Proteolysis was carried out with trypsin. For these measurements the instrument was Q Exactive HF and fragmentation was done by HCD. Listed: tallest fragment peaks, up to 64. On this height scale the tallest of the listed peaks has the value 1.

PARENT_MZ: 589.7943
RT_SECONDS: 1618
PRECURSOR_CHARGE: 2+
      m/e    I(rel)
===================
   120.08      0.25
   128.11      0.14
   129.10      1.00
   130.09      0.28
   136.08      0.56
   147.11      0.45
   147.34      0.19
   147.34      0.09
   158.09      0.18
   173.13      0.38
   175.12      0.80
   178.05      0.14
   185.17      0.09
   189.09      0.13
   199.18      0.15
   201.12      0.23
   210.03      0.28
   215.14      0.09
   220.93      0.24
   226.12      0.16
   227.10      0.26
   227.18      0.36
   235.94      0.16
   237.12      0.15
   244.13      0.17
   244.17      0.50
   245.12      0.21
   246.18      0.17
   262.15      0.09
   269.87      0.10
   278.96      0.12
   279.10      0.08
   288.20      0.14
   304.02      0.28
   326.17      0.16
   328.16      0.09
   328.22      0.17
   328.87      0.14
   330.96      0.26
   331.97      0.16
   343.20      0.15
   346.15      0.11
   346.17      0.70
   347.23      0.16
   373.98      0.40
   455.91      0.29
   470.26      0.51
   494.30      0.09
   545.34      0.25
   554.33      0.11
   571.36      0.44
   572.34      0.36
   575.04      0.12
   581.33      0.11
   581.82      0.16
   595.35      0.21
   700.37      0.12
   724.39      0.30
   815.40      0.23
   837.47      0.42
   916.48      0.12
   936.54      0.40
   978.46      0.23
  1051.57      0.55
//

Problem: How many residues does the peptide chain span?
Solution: Its length is 10 residues.

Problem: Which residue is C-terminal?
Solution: Lysine, i.e. K.

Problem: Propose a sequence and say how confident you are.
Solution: VTYDMVPEPK
Probability: 99%

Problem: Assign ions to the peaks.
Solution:
129.10  y1-H2O
130.09  y1-NH3
136.08  imm(Y)
147.11  y1
173.13  a2
201.12  b2
244.17  y2
326.17  int VPE
470.26  y4
700.37  y6
815.40  y7
978.46  y8

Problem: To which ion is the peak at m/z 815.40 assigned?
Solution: m/z 815.40 corresponds to y7, i.e. the last 7 residues (DMVPEPK), charge 1+.

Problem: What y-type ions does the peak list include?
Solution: y1, y2, y4, y6, y7 and y8.

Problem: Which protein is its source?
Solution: Cytochrome c oxidase subunit 5A, mitochondrial (COX5A, P20674), residues 78 to 87.